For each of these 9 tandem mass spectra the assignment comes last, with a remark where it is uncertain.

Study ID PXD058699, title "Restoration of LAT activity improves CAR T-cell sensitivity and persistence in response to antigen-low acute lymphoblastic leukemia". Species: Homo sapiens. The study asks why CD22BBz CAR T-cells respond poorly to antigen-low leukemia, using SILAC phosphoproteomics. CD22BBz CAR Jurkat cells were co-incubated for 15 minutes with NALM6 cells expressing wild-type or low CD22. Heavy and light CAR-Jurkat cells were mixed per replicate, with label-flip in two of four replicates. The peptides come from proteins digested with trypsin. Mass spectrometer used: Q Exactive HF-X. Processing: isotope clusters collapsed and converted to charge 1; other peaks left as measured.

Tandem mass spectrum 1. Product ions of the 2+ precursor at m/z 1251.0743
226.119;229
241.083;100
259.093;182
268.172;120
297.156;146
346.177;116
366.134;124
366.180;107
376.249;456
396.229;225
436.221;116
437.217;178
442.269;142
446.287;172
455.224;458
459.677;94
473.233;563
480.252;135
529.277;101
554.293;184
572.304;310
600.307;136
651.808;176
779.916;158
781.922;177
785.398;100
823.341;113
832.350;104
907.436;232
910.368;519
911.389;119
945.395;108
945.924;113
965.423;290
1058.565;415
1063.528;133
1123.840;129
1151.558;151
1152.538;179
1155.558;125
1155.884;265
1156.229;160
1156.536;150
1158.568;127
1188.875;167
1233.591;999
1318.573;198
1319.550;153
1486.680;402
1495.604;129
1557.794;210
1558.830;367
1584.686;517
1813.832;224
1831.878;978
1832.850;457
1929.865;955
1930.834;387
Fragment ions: 823.341 is y7, 910.368 is y8, 1233.591 is y11, 1584.686 is y14, 1929.865 is y17, 965.423 is y17^2, 473.233 is b6, 572.304 is b7, 651.808 is y12-H3PO4^2, 1486.680 is y14-H3PO4, 1831.878 is y17-H3PO4, 226.119 is b3-H2O, 297.156 is b4-H2O, 455.224 is b6-H2O, 554.293 is b7-H2O, 346.177 is internal-PFT
Putative peptide: GVSASAVPFTPSS(ph)PLLSC(cam)SQEGSR - fairly high
Cleavages seen: 6 of 23; From protein: ARF GTPase-activating protein GIT1 (GIT1, Q9Y2X7)

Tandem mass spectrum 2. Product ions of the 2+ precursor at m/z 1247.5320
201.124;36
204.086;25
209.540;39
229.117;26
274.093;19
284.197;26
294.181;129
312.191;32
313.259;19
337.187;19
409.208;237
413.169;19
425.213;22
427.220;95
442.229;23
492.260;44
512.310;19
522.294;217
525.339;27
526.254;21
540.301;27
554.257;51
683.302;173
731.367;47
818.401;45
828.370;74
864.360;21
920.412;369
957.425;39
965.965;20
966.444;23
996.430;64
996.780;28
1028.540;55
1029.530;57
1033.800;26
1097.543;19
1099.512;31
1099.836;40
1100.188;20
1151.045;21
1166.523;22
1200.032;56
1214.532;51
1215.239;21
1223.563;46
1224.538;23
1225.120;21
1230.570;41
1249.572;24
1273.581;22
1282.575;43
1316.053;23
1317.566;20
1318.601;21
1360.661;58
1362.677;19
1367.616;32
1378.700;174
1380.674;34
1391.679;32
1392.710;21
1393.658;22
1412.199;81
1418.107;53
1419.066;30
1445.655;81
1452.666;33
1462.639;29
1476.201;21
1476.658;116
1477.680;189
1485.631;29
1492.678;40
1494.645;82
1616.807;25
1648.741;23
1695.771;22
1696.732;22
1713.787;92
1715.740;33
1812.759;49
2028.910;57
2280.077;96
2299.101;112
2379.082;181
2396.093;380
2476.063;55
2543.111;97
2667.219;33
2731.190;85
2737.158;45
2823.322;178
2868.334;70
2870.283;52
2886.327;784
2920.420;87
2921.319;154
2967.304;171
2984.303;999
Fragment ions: 731.367 is y6, 818.401 is y7, 1028.540 is y9, 1282.575 is y11, 1476.658 is y13, 425.213 is b5, 554.257 is b6, 683.302 is b7, 1097.543 is y10-H3PO4, 1378.700 is y13-H3PO4, 1713.787 is y16-H3PO4, 920.412 is b10-H3PO4
Putative peptide: APAGQEEPGT(ph)PPSS(ph)PLSAEQLDR - medium; alternatively APAGQEEPGT(ph)PPS(ph)SPLSAEQLDR - very low
Same sequence; the site is what is uncertain.
From protein: Uracil-DNA glycosylase (UNG, P13051)

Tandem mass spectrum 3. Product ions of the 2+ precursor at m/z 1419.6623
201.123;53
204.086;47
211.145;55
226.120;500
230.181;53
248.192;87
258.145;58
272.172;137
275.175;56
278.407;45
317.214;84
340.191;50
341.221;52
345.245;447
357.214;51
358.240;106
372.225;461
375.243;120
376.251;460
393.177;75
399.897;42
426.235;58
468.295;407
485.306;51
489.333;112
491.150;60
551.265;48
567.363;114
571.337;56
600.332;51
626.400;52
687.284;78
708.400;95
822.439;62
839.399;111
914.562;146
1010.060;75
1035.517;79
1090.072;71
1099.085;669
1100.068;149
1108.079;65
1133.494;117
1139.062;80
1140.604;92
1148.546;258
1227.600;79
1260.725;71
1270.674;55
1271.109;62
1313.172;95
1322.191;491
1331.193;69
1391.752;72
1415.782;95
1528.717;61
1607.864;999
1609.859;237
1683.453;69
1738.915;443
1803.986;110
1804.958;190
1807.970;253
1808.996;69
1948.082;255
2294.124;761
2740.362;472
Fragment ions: 272.172 is y2, 468.295 is y4, 567.363 is y5, 914.562 is y8, 1260.725 is y12, 1607.864 is y15, 1803.986 is y17, 2294.124 is y21, 201.123 is b2, 1139.062 is y21-NH3^2, 1133.494 is b10-H3PO4
Putative peptide: ISYT(ph)PPES(ph)PVPSYASSTPLHVPVPR - low; alternatively IS(ph)YTPPES(ph)PVPSYASSTPLHVPVPR - very low; alternatively ISY(ph)TPPES(ph)PVPSYASSTPLHVPVPR - very low
Same sequence; the site is what is uncertain.
From protein: Transcription factor ETV6 (ETV6, P41212)

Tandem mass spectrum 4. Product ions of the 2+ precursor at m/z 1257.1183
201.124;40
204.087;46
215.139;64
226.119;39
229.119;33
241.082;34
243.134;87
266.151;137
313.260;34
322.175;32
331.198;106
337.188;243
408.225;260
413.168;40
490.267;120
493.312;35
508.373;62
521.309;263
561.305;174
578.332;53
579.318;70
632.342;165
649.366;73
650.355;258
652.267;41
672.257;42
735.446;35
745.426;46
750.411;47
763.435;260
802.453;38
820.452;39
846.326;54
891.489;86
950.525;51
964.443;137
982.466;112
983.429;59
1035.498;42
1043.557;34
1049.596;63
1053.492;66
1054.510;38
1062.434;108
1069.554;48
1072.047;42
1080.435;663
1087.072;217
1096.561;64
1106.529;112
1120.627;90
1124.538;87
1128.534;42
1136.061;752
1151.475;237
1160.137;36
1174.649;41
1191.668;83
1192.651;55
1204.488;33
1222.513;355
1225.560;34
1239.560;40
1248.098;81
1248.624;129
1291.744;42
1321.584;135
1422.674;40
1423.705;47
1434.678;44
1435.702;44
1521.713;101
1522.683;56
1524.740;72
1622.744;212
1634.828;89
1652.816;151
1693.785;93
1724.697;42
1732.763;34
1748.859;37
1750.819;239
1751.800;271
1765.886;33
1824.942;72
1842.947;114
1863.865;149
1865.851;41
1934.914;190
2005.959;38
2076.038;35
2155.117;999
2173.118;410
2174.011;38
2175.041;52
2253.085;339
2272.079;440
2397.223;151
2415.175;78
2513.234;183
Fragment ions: 331.198 is y3, 672.257 is y6, 846.326 is y8, 1080.435 is y10, 1151.475 is y11, 1222.513 is y12, 1321.584 is y13, 1434.678 is y14, 1521.713 is y15, 1622.744 is y16, 1693.785 is y17, 1750.819 is y18, 1863.865 is y19, 1934.914 is y20, 2005.959 is y21, 2174.011 is y23, 1136.061 is y24^2, 243.134 is b2, 579.318 is b6, 650.355 is b7, 763.435 is b8, 820.452 is b9, 891.489 is b10, 1192.651 is b13, 1291.744 is b14, 982.466 is y10-H3PO4, 1062.434 is y10-H2O, 1053.492 is y11-H3PO4, 1124.538 is y12-H3PO4, 1204.488 is y12-H2O, 1423.705 is y15-H3PO4, 1524.740 is y16-H3PO4, 1652.816 is y18-H3PO4, 1732.763 is y18-H2O, 1765.886 is y19-H3PO4, 2076.038 is y23-H3PO4, 2173.118 is y24-H3PO4, 2253.085 is y24-H2O, 1087.072 is y24-H3PO4^2, 322.175 is b3-H2O, 490.267 is b5-H2O, 561.305 is b6-H2O, 632.342 is b7-H2O, 745.426 is b8-H2O, 802.453 is b9-H2O, 1174.649 is b13-H2O, 215.139 is a2, 735.446 is a8, 1248.098 is p-H2O^2, 1248.624 is p-NH3^2, 2513.234 is p, 201.124 is internal-SL, 266.151 is internal-PPA, 337.188 is internal-PPAA, 408.225 is internal-PPAAA, 521.309 is internal-PPAAAI
Putative peptide: ELPPAAAIGATSLVAAPHSSSSS(ph)PSK - low; alternatively ELPPAAAIGATSLVAAPHSSS(ph)SSPSK - very low; alternatively ELPPAAAIGATSLVAAPHSSSS(ph)SPSK - very low
Same sequence; the site is what is uncertain.
From protein: GTPase-activating protein and VPS9 domain-containing protein 1 (GAPVD1, Q14C86)

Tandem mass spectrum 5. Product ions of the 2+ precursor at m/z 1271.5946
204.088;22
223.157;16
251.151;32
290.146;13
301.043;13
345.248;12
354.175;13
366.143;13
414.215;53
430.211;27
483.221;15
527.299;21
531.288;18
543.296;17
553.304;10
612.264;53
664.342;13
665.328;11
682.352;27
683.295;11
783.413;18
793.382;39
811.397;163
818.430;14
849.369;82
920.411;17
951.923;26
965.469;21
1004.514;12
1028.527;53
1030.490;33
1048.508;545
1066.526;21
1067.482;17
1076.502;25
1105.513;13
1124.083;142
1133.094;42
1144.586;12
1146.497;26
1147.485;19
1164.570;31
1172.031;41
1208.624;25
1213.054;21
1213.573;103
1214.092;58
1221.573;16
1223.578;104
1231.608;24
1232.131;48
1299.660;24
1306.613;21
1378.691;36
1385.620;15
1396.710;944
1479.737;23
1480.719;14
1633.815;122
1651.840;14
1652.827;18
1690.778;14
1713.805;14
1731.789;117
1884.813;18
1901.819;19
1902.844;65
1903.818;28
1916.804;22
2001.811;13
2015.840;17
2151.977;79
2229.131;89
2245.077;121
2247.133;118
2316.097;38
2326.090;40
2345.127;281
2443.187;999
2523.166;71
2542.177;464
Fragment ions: 290.146 is y2, 531.288 is y4, 1028.527 is y9, 1299.660 is y12, 1396.710 is y13, 1731.789 is y16, 1172.031 is y22^2, 553.304 is b6, 682.352 is b7, 811.397 is b8, 965.469 is b10, 1146.497 is b11, 1378.691 is y13-H2O, 1479.737 is y14-H3PO4, 1633.815 is y16-H3PO4, 1713.805 is y16-H2O, 2245.077 is y22-H3PO4, 2316.097 is y23-H3PO4, 664.342 is b7-H2O, 665.328 is b7-NH3, 793.382 is b8-H2O, 1048.508 is b11-H3PO4, 2542.177 is p, 354.175 is internal-PAGQ, 483.221 is internal-PAGQE, 612.264 is internal-PAGQEE
Putative peptide: KAPAGQEEPGT(ph)PPSSPLSAEQLDR - fairly high
Cleavages seen: 10 of 23; From protein: Uracil-DNA glycosylase (UNG, P13051)

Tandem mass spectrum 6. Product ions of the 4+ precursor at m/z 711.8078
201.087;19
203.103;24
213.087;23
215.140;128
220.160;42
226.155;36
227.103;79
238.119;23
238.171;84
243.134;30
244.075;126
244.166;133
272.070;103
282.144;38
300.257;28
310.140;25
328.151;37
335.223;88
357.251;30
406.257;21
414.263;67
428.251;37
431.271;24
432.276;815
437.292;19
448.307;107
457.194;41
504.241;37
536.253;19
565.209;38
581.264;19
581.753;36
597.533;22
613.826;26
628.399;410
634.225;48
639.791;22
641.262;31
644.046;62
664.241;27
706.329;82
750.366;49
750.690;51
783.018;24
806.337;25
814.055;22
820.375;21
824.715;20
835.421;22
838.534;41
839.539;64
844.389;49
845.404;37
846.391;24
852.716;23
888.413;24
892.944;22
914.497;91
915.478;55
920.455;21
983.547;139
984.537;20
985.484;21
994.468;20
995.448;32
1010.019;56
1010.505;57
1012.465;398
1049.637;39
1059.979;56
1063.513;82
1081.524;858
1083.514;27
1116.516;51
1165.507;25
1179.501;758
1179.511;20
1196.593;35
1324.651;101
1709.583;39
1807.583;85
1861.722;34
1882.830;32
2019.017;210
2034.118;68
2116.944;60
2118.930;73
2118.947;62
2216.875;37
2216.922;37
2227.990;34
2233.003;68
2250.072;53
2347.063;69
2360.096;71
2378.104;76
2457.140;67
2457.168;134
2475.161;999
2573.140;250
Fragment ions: 244.166 is y2, 357.251 is y3, 1882.830 is y15, 2116.944 is y17, 706.329 is y17^3, 2347.063 is y19, 783.018 is y19^3, 2573.140 is y21, 644.046 is y21^4, 272.070 is b2, 226.155 is y2-H2O, 835.421 is y14-H3PO4^2, 892.944 is y15-H3PO4^2, 2019.017 is y17-H3PO4, 2227.990 is y18-H2O, 1165.507 is y19-NH3^2, 2378.104 is y20-H3PO4, 2475.161 is y21-H3PO4, 244.075 is a2, 310.140 is internal-PET-H2O, 328.151 is internal-PET, 457.194 is internal-PETE
Putative peptide: (pyro)-QC(cam)PETEPHDTKEENS(ph)RDLEELPK - low; alternatively (pyro)-QC(cam)PETEPHDT(ph)KEENSRDLEELPK - very low
Same sequence; the site is what is uncertain.
From protein: Biorientation of chromosomes in cell division protein 1-like 1 (BOD1L1, Q8NFC6)

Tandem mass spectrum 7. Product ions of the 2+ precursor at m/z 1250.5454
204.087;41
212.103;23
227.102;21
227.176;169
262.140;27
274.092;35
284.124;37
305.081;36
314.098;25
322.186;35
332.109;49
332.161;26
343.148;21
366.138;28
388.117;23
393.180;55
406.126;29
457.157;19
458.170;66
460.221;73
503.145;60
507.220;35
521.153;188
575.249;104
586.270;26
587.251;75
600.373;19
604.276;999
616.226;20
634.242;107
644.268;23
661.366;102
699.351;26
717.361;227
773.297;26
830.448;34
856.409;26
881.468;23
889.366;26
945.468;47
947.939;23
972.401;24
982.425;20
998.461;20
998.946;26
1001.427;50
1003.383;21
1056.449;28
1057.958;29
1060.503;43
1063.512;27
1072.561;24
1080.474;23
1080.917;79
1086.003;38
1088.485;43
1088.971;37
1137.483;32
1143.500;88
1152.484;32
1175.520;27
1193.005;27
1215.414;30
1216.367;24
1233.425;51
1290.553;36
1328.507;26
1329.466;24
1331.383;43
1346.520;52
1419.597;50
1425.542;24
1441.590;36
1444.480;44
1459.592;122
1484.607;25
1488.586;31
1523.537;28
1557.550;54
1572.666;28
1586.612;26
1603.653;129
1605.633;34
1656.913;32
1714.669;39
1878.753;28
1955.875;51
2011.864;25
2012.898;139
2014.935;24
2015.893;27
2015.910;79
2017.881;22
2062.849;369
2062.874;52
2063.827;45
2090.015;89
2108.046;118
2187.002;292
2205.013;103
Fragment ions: 262.140 is y2, 393.180 is y3, 507.220 is y4, 604.276 is y5, 717.361 is y6, 830.448 is y7, 945.468 is y8, 1060.503 is y9, 1175.520 is y10, 1290.553 is y11, 1419.597 is y12, 1586.612 is y13, 1080.917 is y18^2, 1137.483 is y19^2, 227.176 is b2, 586.270 is y5-H2O, 587.251 is y5-NH3, 699.351 is y6-H2O, 1603.653 is y14-H3PO4, 1878.753 is y16-H3PO4, 2062.849 is y18-H3PO4, 1088.485 is y19-H3PO4^2, 1572.666 is b14-H3PO4, 212.103 is internal-PN, 332.161 is internal-PSF, 458.170 is internal-PNMD, 460.221 is internal-PSFQ, 575.249 is internal-PSFQD
Putative peptide: ILLPSFQDS(ph)EDDDDILPNMDK - high
Cleavages seen: 14 of 20; From protein: Mis18-binding protein 1 (MIS18BP1, Q6P0N0)

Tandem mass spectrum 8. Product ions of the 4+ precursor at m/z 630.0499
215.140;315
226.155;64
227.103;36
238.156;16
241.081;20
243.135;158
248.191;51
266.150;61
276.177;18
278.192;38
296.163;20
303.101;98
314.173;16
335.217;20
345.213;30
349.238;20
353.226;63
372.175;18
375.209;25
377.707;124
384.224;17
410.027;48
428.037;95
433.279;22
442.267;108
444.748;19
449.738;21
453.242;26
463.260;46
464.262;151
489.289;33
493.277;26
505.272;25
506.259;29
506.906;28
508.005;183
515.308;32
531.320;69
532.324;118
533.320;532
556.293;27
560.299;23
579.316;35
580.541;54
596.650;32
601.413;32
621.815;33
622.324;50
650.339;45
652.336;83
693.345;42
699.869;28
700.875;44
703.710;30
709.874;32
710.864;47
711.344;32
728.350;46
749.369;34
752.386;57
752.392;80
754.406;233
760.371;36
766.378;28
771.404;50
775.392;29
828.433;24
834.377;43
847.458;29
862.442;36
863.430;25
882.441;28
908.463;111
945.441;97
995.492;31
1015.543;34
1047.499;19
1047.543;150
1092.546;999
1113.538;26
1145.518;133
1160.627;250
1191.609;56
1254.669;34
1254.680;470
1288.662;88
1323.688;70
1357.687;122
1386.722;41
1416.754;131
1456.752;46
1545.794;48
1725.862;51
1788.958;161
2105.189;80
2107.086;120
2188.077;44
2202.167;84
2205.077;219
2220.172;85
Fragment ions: 345.213 is y3, 442.267 is y4, 771.404 is y7, 908.463 is y8, 995.492 is y9, 1092.546 is y10, 1191.609 is y11, 1288.662 is y12, 215.140 is b2, 1357.687 is y13-H3PO4, 1456.752 is y14-H3PO4, 2205.077 is y21-H3PO4, 945.441 is b9-H2O, 296.163 is internal-PPT, 384.224 is internal-TGPK
Putative peptide: TLTGPKS(ph)PTVS(ph)PVPSHNQSPPTK - medium; alternatively TLT(ph)GPKSPTVS(ph)PVPSHNQSPPTK - very low
Same sequence; the site is what is uncertain.
From protein: Centrosomal protein of 120 kDa (CEP120, Q8N960)

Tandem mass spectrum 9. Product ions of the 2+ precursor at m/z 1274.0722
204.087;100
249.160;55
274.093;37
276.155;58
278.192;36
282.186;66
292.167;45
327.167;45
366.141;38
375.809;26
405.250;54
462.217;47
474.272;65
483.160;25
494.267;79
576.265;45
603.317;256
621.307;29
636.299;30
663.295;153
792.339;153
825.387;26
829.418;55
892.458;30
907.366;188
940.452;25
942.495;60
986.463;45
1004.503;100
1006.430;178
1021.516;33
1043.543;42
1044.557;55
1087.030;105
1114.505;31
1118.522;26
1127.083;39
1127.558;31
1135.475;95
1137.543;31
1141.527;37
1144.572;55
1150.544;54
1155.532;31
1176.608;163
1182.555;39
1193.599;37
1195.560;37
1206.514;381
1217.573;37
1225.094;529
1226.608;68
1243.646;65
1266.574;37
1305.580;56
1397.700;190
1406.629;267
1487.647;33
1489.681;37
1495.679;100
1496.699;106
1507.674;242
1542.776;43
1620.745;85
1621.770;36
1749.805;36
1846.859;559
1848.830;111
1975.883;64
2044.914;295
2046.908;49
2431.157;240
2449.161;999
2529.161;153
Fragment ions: 276.155 is y2, 462.217 is y4, 576.265 is y5, 663.295 is y6, 792.339 is y7, 907.366 is y8, 1006.430 is y9, 1135.475 is y10, 1206.514 is y11, 1305.580 is y12, 1406.629 is y13, 1507.674 is y14, 1620.745 is y15, 1749.805 is y16, 1846.859 is y17, 1975.883 is y18, 405.250 is b3, 1141.527 is b9, 1489.681 is y14-H2O, 2044.914 is y19-H3PO4, 474.272 is b4-H3PO4, 603.317 is b5-H3PO4, 829.418 is b7-H3PO4, 942.495 is b8-H3PO4, 1043.543 is b9-H3PO4, 1243.646 is b11-H3PO4, 249.160 is a2, 1225.094 is p-H3PO4^2, 292.167 is internal-YK
Putative peptide: LYKS(ph)EPELTTVAEVDESNGEEK - high
Cleavages seen: 17 of 21; From protein: Pleckstrin homology domain-containing family A member 5 (PLEKHA5, Q9HAU0)